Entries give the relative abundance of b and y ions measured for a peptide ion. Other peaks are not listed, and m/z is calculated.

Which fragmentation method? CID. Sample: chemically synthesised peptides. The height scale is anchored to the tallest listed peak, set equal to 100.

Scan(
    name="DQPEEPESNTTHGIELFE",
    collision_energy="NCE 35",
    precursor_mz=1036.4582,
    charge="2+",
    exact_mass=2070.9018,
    peak_mz=[408.21, 470.19, 537.26, 599.23, 707.36, 711.79, 768.33, 801.87, 825.33, 832.86, 844.42, 866.39, 889.40, 912.36, 914.92, 945.47, 962.93, 978.94, 1046.52, 1160.56, 1228.50, 1247.59, 1365.56, 1422.58, 1473.69, 1535.66, 1602.73, 1664.70, 1731.77, 1777.79, 1828.82],
    RelativeIntensity=[1, 2, 2, 6, 1, 3, 10, 2, 3, 7, 2, 3, 30, 2, 100, 5, 36, 94, 2, 3, 1, 3, 2, 2, 28, 6, 6, 4, 1, 3, 2],
    ion=["y3", "b4", "y4", "b5", "y6", "b13²⁺", "b14²⁺", "y14²⁺", "b7", "b15²⁺", "y7", "y15²⁺", "b16²⁺", "b8", "y16²⁺", "y8", "b17²⁺", "y17²⁺", "y9", "y10", "b11", "y11", "b12", "b13", "y13", "b14", "y14", "b15", "y15", "b16", "y16"]
)

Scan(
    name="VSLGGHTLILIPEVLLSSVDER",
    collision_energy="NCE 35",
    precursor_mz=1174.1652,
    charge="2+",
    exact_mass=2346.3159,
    peak_mz=[518.26, 551.29, 652.34, 692.32, 715.42, 765.43, 791.96, 805.41, 828.51, 878.51, 918.49, 967.55, 991.59, 1017.56, 1024.57, 1081.11, 1087.11, 1104.68, 1124.63, 1146.60, 1243.65, 1330.77, 1356.74, 1429.84, 1469.82, 1542.93, 1582.91, 1656.01, 1695.99, 1743.04, 1797.04, 1830.07],
    RelativeIntensity=[2, 4, 3, 4, 3, 9, 2, 4, 1, 20, 5, 2, 25, 3, 1, 3, 10, 55, 2, 2, 100, 1, 27, 2, 32, 2, 17, 2, 8, 1, 5, 1],
    ion=["y4", "b6", "b7", "y6", "b14²⁺", "b8", "y14²⁺", "y7", "b16²⁺", "b9", "y8", "y17²⁺", "b10", "y9", "y19²⁺", "y20²⁺", "b21²⁺", "b11", "y21²⁺", "y10", "y11", "b13", "y12", "b14", "y13", "b15", "y14", "b16", "y15", "b17", "y16", "b18"]
)

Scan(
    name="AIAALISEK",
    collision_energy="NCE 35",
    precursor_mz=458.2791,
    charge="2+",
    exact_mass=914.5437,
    peak_mz=[185.13, 256.17, 276.16, 327.20, 363.19, 366.22, 422.76, 440.29, 476.27, 553.37, 589.36, 640.40, 660.39, 731.43],
    RelativeIntensity=[23, 8, 1, 7, 14, 3, 1, 12, 13, 12, 11, 2, 15, 100],
    ion=["b2", "b3", "y2", "b4", "y3", "y7²⁺", "y8²⁺", "b5", "y4", "b6", "y5", "b7", "y6", "y7"]
)

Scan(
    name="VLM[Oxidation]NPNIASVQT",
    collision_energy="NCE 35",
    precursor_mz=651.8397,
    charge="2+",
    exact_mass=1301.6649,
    peak_mz=[213.16, 248.12, 347.19, 360.20, 434.22, 474.24, 505.26, 618.35, 685.33, 798.42, 829.44, 869.45, 943.48, 956.49, 1055.56],
    RelativeIntensity=[3, 21, 9, 9, 27, 18, 73, 6, 6, 100, 18, 61, 6, 18, 45],
    ion=["b2", "y2", "y3", "b3", "y4", "b4", "y5", "y6", "b6", "b7", "y8", "b8", "y9", "b9", "b10"]
)

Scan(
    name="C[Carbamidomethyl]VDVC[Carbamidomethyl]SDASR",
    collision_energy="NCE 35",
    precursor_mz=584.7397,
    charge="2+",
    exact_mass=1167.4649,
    peak_mz=[260.11, 262.15, 333.19, 375.13, 448.22, 474.20, 535.25, 634.23, 695.28, 721.26, 794.35, 836.29, 907.33, 909.37, 994.36],
    RelativeIntensity=[23, 4, 6, 31, 6, 22, 23, 7, 74, 2, 24, 4, 5, 100, 2],
    ion=["b2", "y2", "y3", "b3", "y4", "b4", "y5", "b5", "y6", "b6", "y7", "b7", "b8", "y8", "b9"]
)

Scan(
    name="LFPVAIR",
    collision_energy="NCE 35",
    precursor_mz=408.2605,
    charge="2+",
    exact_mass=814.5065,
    peak_mz=[261.16, 278.18, 351.72, 359.24, 555.36],
    RelativeIntensity=[40, 100, 1, 2, 76],
    ion=["b2", "y5²⁺", "y6²⁺", "y3", "y5"]
)

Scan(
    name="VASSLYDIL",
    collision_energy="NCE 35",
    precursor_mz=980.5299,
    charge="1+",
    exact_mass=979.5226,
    peak_mz=[458.26, 523.28, 621.32, 636.36, 723.39, 736.35, 810.42, 849.44],
    RelativeIntensity=[5, 2, 7, 1, 1, 31, 3, 100],
    ion=["b5", "y4", "b6", "y5", "y6", "b7", "y7", "b8"]
)

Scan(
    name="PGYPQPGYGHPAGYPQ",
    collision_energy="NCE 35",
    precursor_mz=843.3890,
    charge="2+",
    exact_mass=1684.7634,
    peak_mz=[244.13, 318.14, 407.19, 415.20, 464.21, 527.74, 535.25, 543.26, 572.26, 576.27, 611.79, 632.30, 636.29, 640.31, 684.82, 697.33, 721.83, 766.35, 769.36, 770.35, 794.86, 826.38, 860.39, 917.42, 989.45, 1046.47, 1054.47, 1143.52, 1151.53, 1222.56, 1279.59, 1368.63, 1442.65],
    RelativeIntensity=[20, 4, 4, 1, 2, 6, 1, 17, 4, 2, 10, 45, 1, 37, 19, 7, 92, 7, 12, 20, 4, 17, 6, 5, 4, 3, 94, 71, 2, 19, 14, 10, 100],
    ion=["y2", "b3", "y3", "b4", "y4", "b10²⁺", "y5", "b5", "y11²⁺", "b11²⁺", "b12²⁺", "y6", "y12²⁺", "b6", "y13²⁺", "b7", "b14²⁺", "y14²⁺", "y7", "b15²⁺", "y15²⁺", "y8", "b8", "b9", "y9", "y10", "b10", "y11", "b11", "b12", "b13", "y13", "b14"]
)

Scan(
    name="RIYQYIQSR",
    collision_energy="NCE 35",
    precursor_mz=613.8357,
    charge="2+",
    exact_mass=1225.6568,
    peak_mz=[175.12, 252.15, 262.15, 270.19, 281.16, 362.69, 390.21, 397.71, 419.23, 433.26, 503.29, 526.78, 535.79, 561.31, 666.36, 724.38, 794.42, 837.46, 957.48, 965.52, 1052.55, 1070.56],
    RelativeIntensity=[9, 1, 9, 6, 2, 1, 13, 1, 4, 20, 14, 4, 2, 69, 27, 85, 29, 100, 92, 74, 48, 85],
    ion=["y1", "y4²⁺", "y2", "b2", "b4²⁺", "b5²⁺", "y3", "y6²⁺", "b6²⁺", "b3", "y4", "b8²⁺", "y8²⁺", "b4", "y5", "b5", "y6", "b6", "y7", "b7", "b8", "y8"]
)

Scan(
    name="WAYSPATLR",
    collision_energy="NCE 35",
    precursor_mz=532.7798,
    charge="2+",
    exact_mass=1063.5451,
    peak_mz=[258.12, 279.17, 288.20, 389.25, 404.22, 421.19, 508.22, 557.34, 644.37, 777.36, 807.44, 878.47],
    RelativeIntensity=[32, 1, 2, 1, 4, 19, 13, 32, 36, 1, 100, 9],
    ion=["b2", "y5²⁺", "y2", "y3", "y7²⁺", "b3", "b4", "y5", "y6", "b7", "y7", "y8"]
)

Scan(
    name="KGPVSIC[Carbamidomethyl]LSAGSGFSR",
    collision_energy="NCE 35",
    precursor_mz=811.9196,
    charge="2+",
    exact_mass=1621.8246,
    peak_mz=[262.15, 382.24, 409.22, 428.24, 441.23, 466.24, 469.28, 507.28, 521.24, 553.27, 577.78, 579.30, 582.36, 607.81, 610.29, 621.30, 670.84, 681.33, 719.36, 724.86, 742.39, 747.87, 768.36, 855.48, 881.45, 942.51, 1013.54, 1041.48, 1070.57, 1154.56, 1157.60, 1214.62, 1241.59, 1340.66, 1361.69, 1437.72, 1448.72, 1494.74],
    RelativeIntensity=[3, 5, 2, 1, 3, 9, 3, 2, 4, 12, 3, 3, 11, 4, 34, 3, 3, 32, 25, 7, 8, 40, 72, 15, 31, 8, 9, 100, 2, 34, 4, 3, 69, 5, 5, 6, 4, 16],
    ion=["y2", "b4", "y3", "b8²⁺", "y9²⁺", "y4", "b5", "b10²⁺", "y10²⁺", "y5", "y11²⁺", "b12²⁺", "b6", "b13²⁺", "y6", "y12²⁺", "y13²⁺", "y7", "y14²⁺", "b15²⁺", "b7", "y15²⁺", "y8", "b8", "y9", "b9", "b10", "y10", "b11", "y11", "b12", "b13", "y12", "y13", "b14", "y14", "b15", "y15"]
)

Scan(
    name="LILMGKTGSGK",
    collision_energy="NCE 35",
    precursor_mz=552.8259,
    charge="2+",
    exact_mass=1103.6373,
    peak_mz=[227.18, 317.68, 340.26, 348.19, 383.20, 439.74, 449.24, 471.30, 496.28, 528.32, 577.33, 634.35, 656.42, 757.46, 765.39, 878.48, 958.54],
    RelativeIntensity=[22, 1, 14, 8, 2, 100, 8, 3, 14, 1, 3, 41, 2, 2, 41, 60, 2],
    ion=["b2", "y7²⁺", "b3", "y4", "y8²⁺", "y9²⁺", "y5", "b4", "y10²⁺", "b5", "y6", "y7", "b6", "b7", "y8", "y9", "b10"]
)

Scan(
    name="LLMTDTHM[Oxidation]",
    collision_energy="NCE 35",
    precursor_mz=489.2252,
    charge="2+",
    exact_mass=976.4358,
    peak_mz=[227.18, 303.11, 358.22, 376.14, 404.16, 432.68, 459.26, 519.19, 574.29, 620.23, 751.27, 812.40, 864.36],
    RelativeIntensity=[37, 2, 7, 15, 8, 6, 6, 7, 5, 27, 100, 2, 3],
    ion=["b2", "y2", "b3", "y6²⁺", "y3", "y7²⁺", "b4", "y4", "b5", "y5", "y6", "b7", "y7"]
)